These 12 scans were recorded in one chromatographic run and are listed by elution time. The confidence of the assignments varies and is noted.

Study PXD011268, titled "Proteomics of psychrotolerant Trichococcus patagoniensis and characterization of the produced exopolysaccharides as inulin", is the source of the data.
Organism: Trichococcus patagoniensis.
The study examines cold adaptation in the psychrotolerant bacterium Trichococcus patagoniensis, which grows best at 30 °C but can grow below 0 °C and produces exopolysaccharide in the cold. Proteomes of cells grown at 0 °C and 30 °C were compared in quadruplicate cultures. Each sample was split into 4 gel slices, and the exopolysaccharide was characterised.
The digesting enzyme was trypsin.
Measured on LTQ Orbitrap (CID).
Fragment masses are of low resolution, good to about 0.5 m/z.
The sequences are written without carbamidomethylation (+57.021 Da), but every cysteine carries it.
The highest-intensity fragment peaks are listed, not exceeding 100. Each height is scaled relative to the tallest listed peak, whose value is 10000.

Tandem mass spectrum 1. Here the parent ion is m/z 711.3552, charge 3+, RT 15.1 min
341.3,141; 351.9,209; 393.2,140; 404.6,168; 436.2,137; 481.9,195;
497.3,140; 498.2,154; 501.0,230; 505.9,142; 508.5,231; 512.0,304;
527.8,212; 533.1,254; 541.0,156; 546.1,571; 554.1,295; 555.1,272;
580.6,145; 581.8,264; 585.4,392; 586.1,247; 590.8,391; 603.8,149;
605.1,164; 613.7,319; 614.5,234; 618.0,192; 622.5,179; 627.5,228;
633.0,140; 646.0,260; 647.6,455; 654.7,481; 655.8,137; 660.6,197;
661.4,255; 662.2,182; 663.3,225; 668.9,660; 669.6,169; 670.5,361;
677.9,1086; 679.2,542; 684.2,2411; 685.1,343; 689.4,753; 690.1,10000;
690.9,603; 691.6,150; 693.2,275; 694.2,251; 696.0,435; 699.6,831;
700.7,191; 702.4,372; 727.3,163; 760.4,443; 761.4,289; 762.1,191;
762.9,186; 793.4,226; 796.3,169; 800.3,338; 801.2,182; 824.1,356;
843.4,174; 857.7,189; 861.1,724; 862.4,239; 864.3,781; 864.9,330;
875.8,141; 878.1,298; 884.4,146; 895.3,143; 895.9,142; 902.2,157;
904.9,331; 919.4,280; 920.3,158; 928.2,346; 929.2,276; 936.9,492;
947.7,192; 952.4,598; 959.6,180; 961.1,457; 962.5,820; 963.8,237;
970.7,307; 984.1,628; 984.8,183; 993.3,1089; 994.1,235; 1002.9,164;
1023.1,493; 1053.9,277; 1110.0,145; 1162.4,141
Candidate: M(ox)EQKYQGAAM(ox)TTVDKSALK - 99%
PTMs: oxidation on M1 and oxidation on M10; Cleavages seen: 7 of 18; Protein: Formate/nitrite transporter FocA (FNT family) (C8U37_101174, A0A2T5IR80)
Labelled peaks:
b9 2+	512.0
b4	533.1
y11 2+	590.8
y13 2+	654.7
b5	696.0
y7	760.4
y15 2+	800.3
b6	824.1
y9	962.5
b18 2+ or y18 2+	993.3
b9	1023.1

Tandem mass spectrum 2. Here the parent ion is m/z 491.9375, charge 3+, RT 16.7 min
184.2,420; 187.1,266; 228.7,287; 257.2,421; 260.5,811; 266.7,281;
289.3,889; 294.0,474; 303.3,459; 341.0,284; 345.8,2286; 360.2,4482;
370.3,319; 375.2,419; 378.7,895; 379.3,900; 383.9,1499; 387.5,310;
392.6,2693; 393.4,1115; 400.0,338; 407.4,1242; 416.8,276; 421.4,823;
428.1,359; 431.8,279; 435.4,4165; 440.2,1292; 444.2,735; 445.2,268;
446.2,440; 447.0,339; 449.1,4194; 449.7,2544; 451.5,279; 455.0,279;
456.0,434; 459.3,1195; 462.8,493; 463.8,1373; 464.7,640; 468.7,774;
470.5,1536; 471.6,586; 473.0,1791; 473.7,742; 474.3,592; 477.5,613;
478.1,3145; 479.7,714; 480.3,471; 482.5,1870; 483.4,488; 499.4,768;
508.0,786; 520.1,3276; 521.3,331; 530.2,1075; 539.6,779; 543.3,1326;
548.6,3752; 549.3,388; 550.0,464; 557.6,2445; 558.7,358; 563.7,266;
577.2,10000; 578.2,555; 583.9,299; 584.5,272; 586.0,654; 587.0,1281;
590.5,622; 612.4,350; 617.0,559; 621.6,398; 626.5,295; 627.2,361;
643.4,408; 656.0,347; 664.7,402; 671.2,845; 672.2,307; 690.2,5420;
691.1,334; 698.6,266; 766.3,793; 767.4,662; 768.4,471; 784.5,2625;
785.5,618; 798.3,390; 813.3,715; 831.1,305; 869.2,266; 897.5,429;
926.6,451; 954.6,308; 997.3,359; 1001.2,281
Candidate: EKSQTGTVIAVGAGR - 70%
Labelled peaks:
y4	360.2
b8-H2O 2+	407.4
y14 3+	449.1
y5	459.3
b9-H2O 2+	463.8
b9 2+ or b4	473.0
y6	530.2
b11 2+	557.6
y7	643.4

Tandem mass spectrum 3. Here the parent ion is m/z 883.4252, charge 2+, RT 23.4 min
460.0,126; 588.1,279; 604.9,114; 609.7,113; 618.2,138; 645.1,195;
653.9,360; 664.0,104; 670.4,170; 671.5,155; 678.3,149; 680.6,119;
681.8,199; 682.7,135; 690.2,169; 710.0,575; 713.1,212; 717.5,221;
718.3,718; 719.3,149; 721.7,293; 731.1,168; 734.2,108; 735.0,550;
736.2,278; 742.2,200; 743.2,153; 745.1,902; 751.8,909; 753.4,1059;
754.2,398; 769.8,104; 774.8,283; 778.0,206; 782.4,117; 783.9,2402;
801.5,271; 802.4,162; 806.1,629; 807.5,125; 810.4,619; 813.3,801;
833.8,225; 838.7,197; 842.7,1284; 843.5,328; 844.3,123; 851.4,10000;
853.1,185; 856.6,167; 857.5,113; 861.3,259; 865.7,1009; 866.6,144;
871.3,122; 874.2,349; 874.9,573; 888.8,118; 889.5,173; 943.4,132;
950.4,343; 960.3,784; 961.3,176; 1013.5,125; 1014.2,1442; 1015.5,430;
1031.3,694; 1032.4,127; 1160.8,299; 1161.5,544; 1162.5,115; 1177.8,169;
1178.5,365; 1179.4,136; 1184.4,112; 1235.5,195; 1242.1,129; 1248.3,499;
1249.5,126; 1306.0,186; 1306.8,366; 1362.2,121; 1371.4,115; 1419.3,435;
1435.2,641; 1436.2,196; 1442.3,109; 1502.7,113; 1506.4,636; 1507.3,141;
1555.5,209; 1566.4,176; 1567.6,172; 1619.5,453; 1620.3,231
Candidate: AQFGNSFHAAM(ox)GAEAIK - 99%
PTMs: oxidation on M11; Cleavages seen: 9 of 16; Protein: DNA-directed RNA polymerase subunit beta' (rpoC, A0A2T5IJC0)
Labelled peaks:
b15-NH3 2+ or b15-H2O 2+	745.1
b15 2+	753.4
y15 2+	783.9
y8	806.1
p-H2O 2+	874.2
b9	960.3
b9 13C	961.3
y10	1014.2
b10	1031.3
b10 13C	1032.4
y12	1248.3
y12 13C	1249.5
y14	1419.3
b14	1435.2
b14 13C	1436.2
b15	1506.4
b15 13C	1507.3
b16	1619.5
b16 13C	1620.3

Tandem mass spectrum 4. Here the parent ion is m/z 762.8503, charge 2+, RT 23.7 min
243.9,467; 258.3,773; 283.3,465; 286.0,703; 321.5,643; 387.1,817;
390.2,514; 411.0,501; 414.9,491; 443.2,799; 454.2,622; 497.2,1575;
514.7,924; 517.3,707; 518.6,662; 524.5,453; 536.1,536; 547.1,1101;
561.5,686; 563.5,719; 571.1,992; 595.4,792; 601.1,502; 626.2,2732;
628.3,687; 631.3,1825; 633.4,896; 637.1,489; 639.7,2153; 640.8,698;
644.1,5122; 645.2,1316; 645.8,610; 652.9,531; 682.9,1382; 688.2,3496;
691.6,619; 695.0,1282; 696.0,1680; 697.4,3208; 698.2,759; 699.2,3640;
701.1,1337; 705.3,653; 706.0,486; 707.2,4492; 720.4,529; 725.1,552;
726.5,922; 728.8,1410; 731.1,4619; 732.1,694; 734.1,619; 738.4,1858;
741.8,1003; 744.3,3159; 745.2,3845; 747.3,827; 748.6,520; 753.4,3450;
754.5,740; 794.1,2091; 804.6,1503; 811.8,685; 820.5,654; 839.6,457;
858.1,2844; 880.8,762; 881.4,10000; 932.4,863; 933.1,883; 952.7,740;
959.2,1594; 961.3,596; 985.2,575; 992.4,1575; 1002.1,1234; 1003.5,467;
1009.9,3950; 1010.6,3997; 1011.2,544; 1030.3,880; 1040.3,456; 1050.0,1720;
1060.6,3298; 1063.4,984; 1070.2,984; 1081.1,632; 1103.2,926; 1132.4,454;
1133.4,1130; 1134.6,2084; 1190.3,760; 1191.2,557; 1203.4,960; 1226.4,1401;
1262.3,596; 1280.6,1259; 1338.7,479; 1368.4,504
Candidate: GEEQAESPHEGEIL - 99%
PTMs: none; Cleavages seen: 6 of 13; Protein: Nitrogen fixation NifU-like protein (C8U37_1129, A0A2T5IIX1)
Labelled peaks:
b5-H2O	497.2
b6-H2O	626.2
b6	644.1
b6 13C	645.2
y6	697.4
y6 13C	698.2
b7	731.1
b7 13C	732.1
p-H2O 2+	753.4
y7	794.1
y8	881.4
y9-H2O	992.4
y9	1010.6
y10-H2O	1063.4
b11-H2O	1133.4
b12-H2O	1262.3
b12	1280.6
y12	1338.7

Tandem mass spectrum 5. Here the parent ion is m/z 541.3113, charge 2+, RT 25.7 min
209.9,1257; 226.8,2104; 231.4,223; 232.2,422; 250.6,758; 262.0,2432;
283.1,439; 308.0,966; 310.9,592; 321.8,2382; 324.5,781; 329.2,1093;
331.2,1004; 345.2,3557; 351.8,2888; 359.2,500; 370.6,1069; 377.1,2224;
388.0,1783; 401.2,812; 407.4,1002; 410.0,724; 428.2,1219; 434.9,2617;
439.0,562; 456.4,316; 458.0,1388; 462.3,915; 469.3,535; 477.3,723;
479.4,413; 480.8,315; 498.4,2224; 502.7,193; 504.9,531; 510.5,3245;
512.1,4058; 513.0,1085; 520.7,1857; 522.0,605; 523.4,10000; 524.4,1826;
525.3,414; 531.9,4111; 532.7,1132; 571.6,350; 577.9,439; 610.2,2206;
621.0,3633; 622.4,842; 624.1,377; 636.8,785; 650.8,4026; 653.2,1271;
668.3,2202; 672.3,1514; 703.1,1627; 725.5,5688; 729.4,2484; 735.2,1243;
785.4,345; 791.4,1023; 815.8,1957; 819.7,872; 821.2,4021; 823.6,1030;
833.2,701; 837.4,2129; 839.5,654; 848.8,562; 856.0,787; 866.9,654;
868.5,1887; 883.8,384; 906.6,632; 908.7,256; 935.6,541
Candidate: AGNNGPLLIGR - 90%
PTMs: none; Cleavages seen: 6 of 10; Protein: DNA polymerase III PolC-type (polC, A0A2T5IK89)
Labelled peaks:
y2	232.2
a4	329.2
y3	345.2
y9 2+	477.3
p-H2O 2+	531.9
y6	668.3
y7	725.5
y8	839.5

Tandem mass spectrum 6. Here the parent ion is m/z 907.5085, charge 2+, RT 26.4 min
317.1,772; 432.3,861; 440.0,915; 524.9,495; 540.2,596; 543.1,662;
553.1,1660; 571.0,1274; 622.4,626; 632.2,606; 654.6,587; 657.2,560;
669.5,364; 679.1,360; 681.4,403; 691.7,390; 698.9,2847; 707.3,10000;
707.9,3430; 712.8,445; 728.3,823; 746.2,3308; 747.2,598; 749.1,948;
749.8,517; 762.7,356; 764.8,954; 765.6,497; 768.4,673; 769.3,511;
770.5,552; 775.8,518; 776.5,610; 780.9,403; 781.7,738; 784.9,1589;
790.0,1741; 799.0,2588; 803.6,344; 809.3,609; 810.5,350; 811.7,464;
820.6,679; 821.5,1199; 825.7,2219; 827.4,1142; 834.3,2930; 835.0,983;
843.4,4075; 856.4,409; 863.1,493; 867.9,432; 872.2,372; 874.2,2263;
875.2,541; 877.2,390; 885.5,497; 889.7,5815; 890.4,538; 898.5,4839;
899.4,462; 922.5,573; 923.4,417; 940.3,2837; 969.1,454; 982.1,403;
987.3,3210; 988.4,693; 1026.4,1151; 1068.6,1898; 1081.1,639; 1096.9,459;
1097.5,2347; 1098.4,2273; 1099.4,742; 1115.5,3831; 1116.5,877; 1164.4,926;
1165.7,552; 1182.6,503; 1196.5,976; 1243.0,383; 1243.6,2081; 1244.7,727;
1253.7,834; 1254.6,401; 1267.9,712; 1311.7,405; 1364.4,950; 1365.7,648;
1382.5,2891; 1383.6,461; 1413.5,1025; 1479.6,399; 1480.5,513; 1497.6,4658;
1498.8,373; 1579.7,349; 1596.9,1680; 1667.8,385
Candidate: ATIDGLKQLKNAEDVAK - 99%
PTMs: none; Cleavages seen: 14 of 16; Protein: Small ribosomal subunit protein uS5 (rpsE, A0A2T5IP79)
Labelled peaks:
y3	317.1
b5-H2O	440.0
b6-H2O	553.1
b6	571.0
y6	632.2
y13 2+	707.3
y7-H2O	728.3
y7	746.2
y7 13C	747.2
y14 2+	764.8
b15 2+	799.0
b8-H2O	809.3
b8-H2O 13C	810.5
y15 2+	821.5
b8	827.4
b16 2+	834.3
y8	874.2
y8 13C	875.2
p-H2O 2+	898.5
b9-H2O	922.5
b9	940.3
y9	987.3
y9 13C	988.4
y10	1115.5
y10 13C	1116.5
b11-H2O	1164.4
b11	1182.6
y11	1243.6
y11 13C	1244.7
b12	1253.7
b12 13C	1254.6
b13	1382.5
b13 13C	1383.6
y13	1413.5
b14-H2O	1479.6
b14-NH3	1480.5
b14	1497.6
b14 13C	1498.8
b15-NH3	1579.7
b16	1667.8

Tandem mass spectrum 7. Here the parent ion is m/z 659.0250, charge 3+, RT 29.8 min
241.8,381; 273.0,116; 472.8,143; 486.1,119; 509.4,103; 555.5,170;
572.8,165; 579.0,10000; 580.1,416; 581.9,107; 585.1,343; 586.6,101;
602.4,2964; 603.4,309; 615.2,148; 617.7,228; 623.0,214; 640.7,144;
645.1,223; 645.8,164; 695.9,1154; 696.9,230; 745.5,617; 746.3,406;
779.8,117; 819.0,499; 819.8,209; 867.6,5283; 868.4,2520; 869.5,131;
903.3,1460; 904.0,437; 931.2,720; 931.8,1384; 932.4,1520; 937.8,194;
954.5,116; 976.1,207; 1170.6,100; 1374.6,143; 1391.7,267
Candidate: IGAPFVTGASVEGTVEKQGK - 90%
PTMs: none; Cleavages seen: 6 of 19; Protein: Large ribosomal subunit protein bL21 (rplU, A0A2T5IR67)
Labelled peaks:
y17 3+	579.0
y18 3+	602.4
y14 2+	695.9
y15 2+	745.5
y16 2+	819.0
y17 2+	867.6
y18 2+	903.3
y19 2+	931.8

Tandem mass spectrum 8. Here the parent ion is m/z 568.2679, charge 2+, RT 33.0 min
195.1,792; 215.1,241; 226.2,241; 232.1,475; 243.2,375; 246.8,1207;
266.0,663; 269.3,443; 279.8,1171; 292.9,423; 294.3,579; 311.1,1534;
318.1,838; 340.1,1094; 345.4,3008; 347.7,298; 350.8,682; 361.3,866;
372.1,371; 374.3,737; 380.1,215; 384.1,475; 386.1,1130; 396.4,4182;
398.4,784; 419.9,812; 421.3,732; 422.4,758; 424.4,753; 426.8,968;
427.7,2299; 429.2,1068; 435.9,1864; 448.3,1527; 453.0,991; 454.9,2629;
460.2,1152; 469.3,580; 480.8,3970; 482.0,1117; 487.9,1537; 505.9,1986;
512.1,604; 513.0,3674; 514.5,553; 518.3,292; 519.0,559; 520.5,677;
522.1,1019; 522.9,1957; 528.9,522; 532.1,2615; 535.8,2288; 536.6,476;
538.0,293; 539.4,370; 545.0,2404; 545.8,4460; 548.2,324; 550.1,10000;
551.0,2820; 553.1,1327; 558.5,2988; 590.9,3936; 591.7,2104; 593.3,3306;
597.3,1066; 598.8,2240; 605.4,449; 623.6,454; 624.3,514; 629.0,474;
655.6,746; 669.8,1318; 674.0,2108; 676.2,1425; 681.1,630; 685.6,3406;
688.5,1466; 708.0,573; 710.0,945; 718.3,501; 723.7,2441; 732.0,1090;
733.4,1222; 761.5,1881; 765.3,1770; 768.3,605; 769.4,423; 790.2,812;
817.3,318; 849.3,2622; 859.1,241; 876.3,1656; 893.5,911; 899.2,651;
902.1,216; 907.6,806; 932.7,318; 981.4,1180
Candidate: AGMDAVMDLGR - 90%
PTMs: none; Cleavages seen: 4 of 10; Protein: Bifunctional protein PyrR (pyrR, A0A2T5IL20)
Labelled peaks:
y3	345.4
y4	460.2
y7	761.5
y8	876.3

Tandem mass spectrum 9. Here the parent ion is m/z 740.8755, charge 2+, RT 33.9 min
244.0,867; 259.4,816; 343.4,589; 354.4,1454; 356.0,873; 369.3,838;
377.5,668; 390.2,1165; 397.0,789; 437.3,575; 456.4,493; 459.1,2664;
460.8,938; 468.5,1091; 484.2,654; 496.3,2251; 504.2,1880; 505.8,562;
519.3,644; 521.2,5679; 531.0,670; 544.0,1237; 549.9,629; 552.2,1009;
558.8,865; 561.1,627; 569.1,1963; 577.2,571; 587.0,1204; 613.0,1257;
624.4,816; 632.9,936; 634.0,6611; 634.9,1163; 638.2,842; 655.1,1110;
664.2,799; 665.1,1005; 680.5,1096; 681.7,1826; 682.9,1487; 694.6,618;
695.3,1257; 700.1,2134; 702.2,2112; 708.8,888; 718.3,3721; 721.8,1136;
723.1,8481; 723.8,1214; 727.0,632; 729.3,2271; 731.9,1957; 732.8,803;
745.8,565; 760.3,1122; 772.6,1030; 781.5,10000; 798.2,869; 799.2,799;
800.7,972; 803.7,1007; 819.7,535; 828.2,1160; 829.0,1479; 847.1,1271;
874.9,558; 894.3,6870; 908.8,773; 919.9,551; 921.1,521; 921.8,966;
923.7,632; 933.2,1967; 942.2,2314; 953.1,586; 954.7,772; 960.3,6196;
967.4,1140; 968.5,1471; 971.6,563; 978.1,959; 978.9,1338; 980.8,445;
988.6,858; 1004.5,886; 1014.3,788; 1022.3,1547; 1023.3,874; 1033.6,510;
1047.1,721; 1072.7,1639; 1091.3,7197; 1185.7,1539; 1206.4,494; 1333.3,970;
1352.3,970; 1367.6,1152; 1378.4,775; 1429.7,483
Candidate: LSEEQIFIMNEK - 99%
PTMs: none; Cleavages seen: 7 of 11; Protein: Oligopeptide transport system permease protein (C8U37_10835, A0A2T5IKW4)
Labelled peaks:
y3	390.2
b4	459.1
y4	521.2
b5-H2O	569.1
b5	587.0
y5	634.0
y5 13C	634.9
b6	700.1
p-H2O 2+	731.9
y6	781.5
b7	847.1
y7	894.3
b8-H2O	942.2
b8	960.3
y8	1022.3
y8 13C	1023.3
b9	1091.3
y11	1367.6

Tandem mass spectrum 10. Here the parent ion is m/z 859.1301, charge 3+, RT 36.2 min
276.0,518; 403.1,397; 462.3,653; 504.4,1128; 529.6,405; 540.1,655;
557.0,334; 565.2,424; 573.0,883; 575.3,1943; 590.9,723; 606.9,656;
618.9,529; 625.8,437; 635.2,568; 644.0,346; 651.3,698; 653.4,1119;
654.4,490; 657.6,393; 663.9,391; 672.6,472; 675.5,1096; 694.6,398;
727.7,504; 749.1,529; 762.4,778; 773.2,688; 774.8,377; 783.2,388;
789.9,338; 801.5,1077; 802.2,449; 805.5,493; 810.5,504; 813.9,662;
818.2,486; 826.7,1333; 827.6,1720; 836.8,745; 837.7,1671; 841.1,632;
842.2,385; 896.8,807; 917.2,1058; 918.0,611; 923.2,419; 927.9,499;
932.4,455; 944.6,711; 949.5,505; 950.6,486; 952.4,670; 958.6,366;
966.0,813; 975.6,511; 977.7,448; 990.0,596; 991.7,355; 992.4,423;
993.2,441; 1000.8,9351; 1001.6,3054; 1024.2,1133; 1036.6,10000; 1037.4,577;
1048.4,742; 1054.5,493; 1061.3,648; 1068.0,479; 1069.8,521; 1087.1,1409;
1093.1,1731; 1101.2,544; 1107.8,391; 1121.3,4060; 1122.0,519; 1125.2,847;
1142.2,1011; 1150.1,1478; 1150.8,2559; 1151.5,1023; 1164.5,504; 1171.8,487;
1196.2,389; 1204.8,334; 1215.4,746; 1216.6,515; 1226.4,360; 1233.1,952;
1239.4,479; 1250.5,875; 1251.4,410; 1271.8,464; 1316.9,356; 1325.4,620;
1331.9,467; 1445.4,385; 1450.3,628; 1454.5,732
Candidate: M(ox)KDIAPAPLTATVEPEELLHQQK - 90%
PTMs: oxidation on M1; Cleavages seen: 15 of 22; Protein: Glutamate synthase (NADH) large subunit (C8U37_10539, A0A2T5IMV9)
Labelled peaks:
b2	276.0
y3	403.1
y4	540.1
b5	575.3
y5	653.4
y5 13C	654.4
y11 2+	675.5
b14 2+	727.7
b17-NH3 2+ or b17-H2O 2+	896.8
y16 2+	917.2
y17 2+	952.4
y18 2+	1000.8
y8	1024.2
y19 2+	1036.6
b10	1054.5
b20 2+	1087.1
y20 2+	1093.1
y9	1121.3
b21 2+	1151.5
b12	1226.4
y10	1250.5
y10 13C	1251.4
b14	1454.5

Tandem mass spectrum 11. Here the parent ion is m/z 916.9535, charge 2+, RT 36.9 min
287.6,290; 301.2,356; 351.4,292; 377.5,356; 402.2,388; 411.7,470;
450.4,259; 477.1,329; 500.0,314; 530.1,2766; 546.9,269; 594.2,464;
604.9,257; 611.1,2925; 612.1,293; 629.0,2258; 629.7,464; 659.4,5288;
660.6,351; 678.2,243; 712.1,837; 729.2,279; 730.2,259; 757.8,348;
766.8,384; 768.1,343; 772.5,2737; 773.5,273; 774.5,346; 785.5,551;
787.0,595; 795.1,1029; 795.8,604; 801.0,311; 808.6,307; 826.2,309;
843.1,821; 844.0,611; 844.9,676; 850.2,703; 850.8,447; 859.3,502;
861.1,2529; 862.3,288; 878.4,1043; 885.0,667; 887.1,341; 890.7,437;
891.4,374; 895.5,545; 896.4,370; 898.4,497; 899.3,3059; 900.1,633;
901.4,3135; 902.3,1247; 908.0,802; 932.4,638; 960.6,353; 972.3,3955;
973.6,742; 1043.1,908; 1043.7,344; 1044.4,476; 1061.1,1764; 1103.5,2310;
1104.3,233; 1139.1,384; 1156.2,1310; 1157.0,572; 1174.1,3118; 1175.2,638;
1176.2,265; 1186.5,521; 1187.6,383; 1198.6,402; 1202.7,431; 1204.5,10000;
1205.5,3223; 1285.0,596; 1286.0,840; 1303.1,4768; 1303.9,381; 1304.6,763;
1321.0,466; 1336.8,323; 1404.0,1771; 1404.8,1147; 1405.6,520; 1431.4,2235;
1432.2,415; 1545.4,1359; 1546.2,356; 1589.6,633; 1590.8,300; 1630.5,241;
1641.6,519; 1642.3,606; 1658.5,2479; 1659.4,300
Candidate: DQGQTVTMAEIEQNIR - 99%
PTMs: none; Cleavages seen: 11 of 15
Labelled peaks:
y3	402.2
y4 or b5	530.1
b6-H2O	611.1
b6	629.0
y5	659.4
y5 13C	660.6
b7-H2O	712.1
y6	772.5
y6 13C	773.5
y14 2+	795.1
b8-H2O	843.1
b8	861.1
b8 13C	862.3
y7	901.4
y7 13C	902.3
p-H2O 2+	908.0
b9	932.4
y8	972.3
b10-H2O	1043.1
b10	1061.1
y9	1103.5
b11-H2O	1156.2
b11	1174.1
b11 13C	1175.2
y10-H2O	1186.5
y10-H2O 13C	1187.6
y10	1204.5
y10 13C	1205.5
y12	1404.8
y12 13C	1405.6
b13	1431.4
b14	1545.4
b14 13C	1546.2
y14	1589.6
y14 13C	1590.8
b15-NH3	1641.6
b15	1658.5
b15 13C	1659.4

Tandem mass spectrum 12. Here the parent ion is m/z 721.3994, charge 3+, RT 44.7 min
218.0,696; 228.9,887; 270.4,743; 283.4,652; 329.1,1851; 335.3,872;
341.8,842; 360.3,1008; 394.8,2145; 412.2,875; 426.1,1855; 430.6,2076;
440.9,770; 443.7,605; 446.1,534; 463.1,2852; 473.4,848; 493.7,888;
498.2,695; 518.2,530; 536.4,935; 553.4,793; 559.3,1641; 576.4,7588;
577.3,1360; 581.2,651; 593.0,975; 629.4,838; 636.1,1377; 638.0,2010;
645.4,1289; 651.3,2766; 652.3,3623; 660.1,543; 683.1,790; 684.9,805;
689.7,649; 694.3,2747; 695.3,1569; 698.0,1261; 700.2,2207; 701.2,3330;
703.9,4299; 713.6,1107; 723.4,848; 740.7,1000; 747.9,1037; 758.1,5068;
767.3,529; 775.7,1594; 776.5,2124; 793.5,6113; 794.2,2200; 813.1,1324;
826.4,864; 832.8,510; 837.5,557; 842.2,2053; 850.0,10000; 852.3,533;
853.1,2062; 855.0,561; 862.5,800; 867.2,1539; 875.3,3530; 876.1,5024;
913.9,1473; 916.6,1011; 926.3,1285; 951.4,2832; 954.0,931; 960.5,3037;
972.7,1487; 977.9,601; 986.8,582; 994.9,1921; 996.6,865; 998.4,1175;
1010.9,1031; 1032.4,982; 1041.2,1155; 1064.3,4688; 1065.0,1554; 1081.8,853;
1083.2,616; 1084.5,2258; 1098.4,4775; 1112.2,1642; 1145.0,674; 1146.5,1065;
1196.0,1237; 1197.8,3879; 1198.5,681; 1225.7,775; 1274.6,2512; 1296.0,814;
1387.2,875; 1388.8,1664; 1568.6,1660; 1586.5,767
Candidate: EIGIPQQANIPLIGAAIQCR - 99%
PTMs: only the fixed ones; Cleavages seen: 11 of 19; Protein: Pyruvate carboxylase (C8U37_10548, A0A2T5IMW3)
Labelled peaks:
y3-NH3	446.1
y3	463.1
y4	576.4
y4 13C	577.3
b11 2+	581.2
b12 2+ or b6	638.0
b13 2+	694.3
y6-H2O	700.2
y6-NH3	701.2
b16 2+	793.5
b8	837.5
y16 2+	875.3
b9	951.4
y18 2+	960.5
b19 2+	994.9
b10	1064.3
y10	1098.4
b12	1274.6